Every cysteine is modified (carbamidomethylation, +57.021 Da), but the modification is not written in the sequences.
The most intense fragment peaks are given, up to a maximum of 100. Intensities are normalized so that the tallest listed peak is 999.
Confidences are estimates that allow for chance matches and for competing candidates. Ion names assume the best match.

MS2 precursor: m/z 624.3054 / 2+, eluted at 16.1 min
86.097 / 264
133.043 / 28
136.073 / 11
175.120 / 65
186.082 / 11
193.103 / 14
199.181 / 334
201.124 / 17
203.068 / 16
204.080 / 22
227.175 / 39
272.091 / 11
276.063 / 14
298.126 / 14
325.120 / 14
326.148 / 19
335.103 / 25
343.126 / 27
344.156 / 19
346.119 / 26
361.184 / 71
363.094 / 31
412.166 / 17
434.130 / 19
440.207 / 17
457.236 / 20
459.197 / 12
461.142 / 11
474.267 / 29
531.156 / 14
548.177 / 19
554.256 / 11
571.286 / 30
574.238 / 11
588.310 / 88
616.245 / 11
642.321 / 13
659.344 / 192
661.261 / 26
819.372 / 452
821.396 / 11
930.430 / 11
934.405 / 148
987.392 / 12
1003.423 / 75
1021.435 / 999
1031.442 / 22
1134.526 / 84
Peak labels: 175.120 (y1); 361.184 (y3); 474.267 (y4); 588.310 (y5); 659.344 (y6); 819.372 (y7); 934.405 (y8); 1021.435 (y9); 1134.526 (y10); 227.175 (b2); 344.156 (y3-NH3); 457.236 (y4-NH3); 571.286 (y5-NH3); 642.321 (y6-NH3); 459.197 (y8-NH3++); 1003.423 (y9-H2O); 199.181 (a2); 201.124 (internal LS); 203.068 (internal SD); 276.063 (internal DC); 346.119 (internal CAN); 363.094 (internal SDC); 461.142 (internal DCAN); 86.097 (immonium L/I); 133.043 (immonium C(cam))
Putative IDs: {"LLSDCANIGER": "almost certain, 99%"}
Monoisotopic mass: 1246.5976 Da
Intensity explained: 89%
Protein's organism: Bos taurus

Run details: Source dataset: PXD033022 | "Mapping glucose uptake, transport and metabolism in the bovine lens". This one is from Bos taurus. Peptides were generated by digestion with trypsin. Measurements were performed with TripleTOF 5600 as the instrument.